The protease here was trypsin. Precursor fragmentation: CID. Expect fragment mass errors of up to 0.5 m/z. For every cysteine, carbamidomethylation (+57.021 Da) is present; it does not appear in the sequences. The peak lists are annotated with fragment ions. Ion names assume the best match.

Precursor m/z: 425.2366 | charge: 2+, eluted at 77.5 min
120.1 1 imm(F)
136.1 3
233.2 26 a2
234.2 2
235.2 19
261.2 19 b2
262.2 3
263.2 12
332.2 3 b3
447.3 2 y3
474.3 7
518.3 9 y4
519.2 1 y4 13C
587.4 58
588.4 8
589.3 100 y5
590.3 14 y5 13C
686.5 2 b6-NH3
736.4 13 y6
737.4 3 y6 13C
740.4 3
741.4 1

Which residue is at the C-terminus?
Lysine, i.e. K.

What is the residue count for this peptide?
Residues: 7.

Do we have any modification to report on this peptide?
No, none to report.

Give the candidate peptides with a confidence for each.
IFAANWK (probable, 90%)

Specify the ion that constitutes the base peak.
m/z 589.3 is labelled y5, which refers to the last 5 residues (AANWK), charge 1+.